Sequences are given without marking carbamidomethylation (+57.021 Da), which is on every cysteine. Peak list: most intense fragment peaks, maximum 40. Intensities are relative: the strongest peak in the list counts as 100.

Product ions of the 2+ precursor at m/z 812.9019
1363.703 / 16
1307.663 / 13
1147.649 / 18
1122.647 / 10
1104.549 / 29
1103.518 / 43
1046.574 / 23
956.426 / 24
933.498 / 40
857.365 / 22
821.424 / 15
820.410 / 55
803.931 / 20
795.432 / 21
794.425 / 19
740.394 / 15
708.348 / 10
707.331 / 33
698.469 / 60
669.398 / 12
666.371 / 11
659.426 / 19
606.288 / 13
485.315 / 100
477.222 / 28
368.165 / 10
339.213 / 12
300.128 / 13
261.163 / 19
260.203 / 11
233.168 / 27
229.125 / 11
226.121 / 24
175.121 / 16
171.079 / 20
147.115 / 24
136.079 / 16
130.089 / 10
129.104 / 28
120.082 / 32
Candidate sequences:
#1 STECTLILTEGDSAK: 0.99
Mods: only the fixed ones
Elemental formula: C66H113N17O28S
Precursor error: +14.2 ppm
Protein: DNA topoisomerase 2-alpha (TOP2A, P11388)
Protein positions: 452-466
Neutral mass: 1623.789 Da
Order not fixed by the main ion series: S1-E3, G11-A14
Fragment assignments:
129.104 → y1-H2O
130.089 → y1-NH3
147.115 → y1
171.079 → b2-H2O
300.128 → b3-H2O
477.222 → y5
606.288 → y6
707.331 → y7
820.410 → y8
933.498 → y9
1046.574 → y10
1147.649 → y11
1307.663 → y12

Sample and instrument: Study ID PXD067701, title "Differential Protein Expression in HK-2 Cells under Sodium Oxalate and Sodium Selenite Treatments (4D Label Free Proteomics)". Source organism: Homo sapiens. Sample details: strain: HK-2; material: cells; treatment: sodium oxalate. Digest: trypsin. Acquired on Q Exactive with HCD.